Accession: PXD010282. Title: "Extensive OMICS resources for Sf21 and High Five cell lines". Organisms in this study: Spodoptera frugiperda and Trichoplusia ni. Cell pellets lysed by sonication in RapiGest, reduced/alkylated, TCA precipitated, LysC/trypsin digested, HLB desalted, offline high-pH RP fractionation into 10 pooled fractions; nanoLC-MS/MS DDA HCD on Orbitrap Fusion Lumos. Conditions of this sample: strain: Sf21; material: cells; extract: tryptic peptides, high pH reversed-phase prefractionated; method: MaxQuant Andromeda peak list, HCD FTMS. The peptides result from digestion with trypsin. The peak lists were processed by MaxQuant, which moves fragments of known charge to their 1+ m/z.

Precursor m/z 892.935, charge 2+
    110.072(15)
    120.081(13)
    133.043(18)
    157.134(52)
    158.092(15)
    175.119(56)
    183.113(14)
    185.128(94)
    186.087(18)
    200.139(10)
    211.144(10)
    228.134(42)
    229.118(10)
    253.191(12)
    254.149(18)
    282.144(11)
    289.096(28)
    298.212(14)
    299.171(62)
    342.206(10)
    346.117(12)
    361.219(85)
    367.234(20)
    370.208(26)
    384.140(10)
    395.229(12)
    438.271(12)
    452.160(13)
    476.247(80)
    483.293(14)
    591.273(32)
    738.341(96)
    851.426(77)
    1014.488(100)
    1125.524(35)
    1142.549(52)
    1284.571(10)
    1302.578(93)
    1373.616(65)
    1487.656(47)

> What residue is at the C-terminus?
Arginine (R).

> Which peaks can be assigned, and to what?
175.12: y1 | 361.22: y3 | 476.25: y4 | 591.27: y5 | 738.34: y6 | 851.43: y7 | 1014.49: y8 | 1142.55: y9 | 1302.58: y10 | 1373.62: y11 | 1487.66: y12 | 185.13: b2 | 298.21: b3 | 483.29: b5 | 158.09: y1-NH3 | 1125.52: y9-NH3 | 1284.57: y10-H2O | 395.23: b4-NH3 | 157.13: a2 | 186.09: internal NA | 200.14: internal LN-CO | 228.13: internal LN | 289.10: internal C[Carbamidomethyl]Q | 299.17: internal ALN | 346.12: internal NAC[Carbamidomethyl] | 370.21: internal ALNA | 452.16: internal C[Carbamidomethyl]QY | 120.08: imm. F | 133.04: imm. C(cam)

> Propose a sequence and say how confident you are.
1. LALNAC[Carbamidomethyl]QYIFDDSVR, 0.99

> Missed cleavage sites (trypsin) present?
There are none.

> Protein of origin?
Adenosine deaminase-like protein (LOC118263686, A0A9R0EG31, Spodoptera frugiperda), residues 317 to 331; the same sequence is also encoded elsewhere (other genes: 1).